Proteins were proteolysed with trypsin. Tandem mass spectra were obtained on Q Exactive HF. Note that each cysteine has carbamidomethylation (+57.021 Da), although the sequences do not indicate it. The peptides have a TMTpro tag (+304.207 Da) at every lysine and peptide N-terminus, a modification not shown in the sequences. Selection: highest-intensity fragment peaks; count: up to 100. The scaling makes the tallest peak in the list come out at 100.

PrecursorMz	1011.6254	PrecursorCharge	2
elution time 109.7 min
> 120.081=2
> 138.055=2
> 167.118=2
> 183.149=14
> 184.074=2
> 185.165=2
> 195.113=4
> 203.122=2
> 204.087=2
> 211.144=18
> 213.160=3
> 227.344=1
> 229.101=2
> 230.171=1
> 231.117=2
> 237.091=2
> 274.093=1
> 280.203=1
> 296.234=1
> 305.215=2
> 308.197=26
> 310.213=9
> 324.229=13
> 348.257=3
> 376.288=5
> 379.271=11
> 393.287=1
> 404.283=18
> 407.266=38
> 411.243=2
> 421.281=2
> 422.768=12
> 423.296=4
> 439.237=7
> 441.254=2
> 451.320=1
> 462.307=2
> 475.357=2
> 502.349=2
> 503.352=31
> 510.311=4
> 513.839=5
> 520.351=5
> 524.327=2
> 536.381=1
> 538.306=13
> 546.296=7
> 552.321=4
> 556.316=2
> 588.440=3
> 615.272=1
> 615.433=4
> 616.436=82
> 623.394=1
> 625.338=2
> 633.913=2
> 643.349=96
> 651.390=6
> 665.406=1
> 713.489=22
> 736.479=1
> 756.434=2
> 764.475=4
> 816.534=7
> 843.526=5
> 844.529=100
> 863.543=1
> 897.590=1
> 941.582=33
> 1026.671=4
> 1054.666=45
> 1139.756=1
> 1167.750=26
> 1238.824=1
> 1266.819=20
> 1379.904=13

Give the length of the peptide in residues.
The peptide is 16 residues long.

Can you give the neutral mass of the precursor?
First m/z − 1.00728, then × 2: 2021.236 Da.

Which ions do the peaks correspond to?
b5 (844.529); y6 (643.349); b3 (616.436); b7 (1054.666); internal VLPP (407.266); b6 (941.582); b2 (503.352); internal LPP (308.197); b8 (1167.750); b4 (713.489); b9 (1266.819); b1 (404.283); internal LP (211.144); internal LP-CO (183.149); internal PPIVM (538.306); internal PIL (324.229); b10 (1379.904); internal VLP (310.213); internal LPMP (439.237); y5 (546.296); a5 (816.534); internal PMPILV (651.390); a1 (376.288); internal PP (195.113); internal PMPIL (552.321); internal PILV (423.296); a7 (1026.671); a3 (588.440); internal VL (213.160); internal VLPM (441.254); y6-H2O (625.338); y7 (756.434); internal VL-CO (185.165); y2 (237.091); internal VM (231.117); a2 (475.357); internal LPPI (421.281); internal PP-CO (167.118); internal PM (229.101); internal VM-CO (203.122); whole tag (305.215); a9 (1238.824); a8 (1139.756); internal PILVL (536.381)

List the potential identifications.
VVLPMPILVLPPIVMS - 0.99

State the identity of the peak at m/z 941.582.
The annotation at m/z 941.582 is b6, which stands for the first 6 residues (VVLPMP), charge 1+.

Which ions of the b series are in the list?
b1, b2, b3, b4, b5, b6, b7, b8, b9 and b10.